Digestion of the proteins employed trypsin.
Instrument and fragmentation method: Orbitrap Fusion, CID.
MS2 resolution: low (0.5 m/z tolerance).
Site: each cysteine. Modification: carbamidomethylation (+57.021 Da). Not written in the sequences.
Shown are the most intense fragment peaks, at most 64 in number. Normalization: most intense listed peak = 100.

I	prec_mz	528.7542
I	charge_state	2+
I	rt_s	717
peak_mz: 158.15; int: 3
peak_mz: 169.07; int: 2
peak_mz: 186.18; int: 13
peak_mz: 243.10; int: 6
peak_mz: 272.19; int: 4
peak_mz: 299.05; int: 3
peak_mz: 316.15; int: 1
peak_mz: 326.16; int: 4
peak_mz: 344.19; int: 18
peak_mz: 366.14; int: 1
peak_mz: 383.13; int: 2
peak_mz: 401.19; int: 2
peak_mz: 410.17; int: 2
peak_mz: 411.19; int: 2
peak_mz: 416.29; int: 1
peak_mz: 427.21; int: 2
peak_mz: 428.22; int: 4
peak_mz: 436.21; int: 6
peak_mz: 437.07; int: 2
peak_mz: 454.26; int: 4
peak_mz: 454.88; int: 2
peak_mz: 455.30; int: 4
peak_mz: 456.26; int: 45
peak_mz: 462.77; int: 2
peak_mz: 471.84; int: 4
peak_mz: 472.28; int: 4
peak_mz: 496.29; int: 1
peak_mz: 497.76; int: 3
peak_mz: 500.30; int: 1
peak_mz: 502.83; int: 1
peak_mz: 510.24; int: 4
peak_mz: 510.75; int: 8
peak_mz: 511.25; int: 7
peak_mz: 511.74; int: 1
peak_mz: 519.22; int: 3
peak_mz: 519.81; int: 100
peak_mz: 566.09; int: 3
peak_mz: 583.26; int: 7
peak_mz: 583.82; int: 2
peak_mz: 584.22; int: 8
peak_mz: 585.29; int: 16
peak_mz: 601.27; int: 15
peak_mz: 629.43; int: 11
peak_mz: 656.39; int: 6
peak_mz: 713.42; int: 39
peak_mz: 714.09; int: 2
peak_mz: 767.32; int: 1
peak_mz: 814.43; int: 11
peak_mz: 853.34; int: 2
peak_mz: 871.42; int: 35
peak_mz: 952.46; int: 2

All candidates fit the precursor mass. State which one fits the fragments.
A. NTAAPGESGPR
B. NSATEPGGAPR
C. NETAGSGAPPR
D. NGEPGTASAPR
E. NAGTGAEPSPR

Answer E: NAGTGAEPSPR.

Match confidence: 99%
Marked peaks: b2-NH3 (169.07); b2 (186.18); b3 (243.10); y2 (272.19); b4-H2O (326.16); b4 (344.19); b5 (401.19); y9-H2O²⁺ (427.21); y9²⁺ (436.21); b6-H2O (454.26); b6-NH3 (455.30); y4 (456.26); y10²⁺ (471.84); b6 (472.28); precursor-H2O²⁺ (519.81); b7-H2O (583.26); b7-NH3 (584.22); y5 (585.29); b7 (601.27); y6 (656.39); y7 (713.42); b9-H2O (767.32); y8 (814.43); y9 (871.42)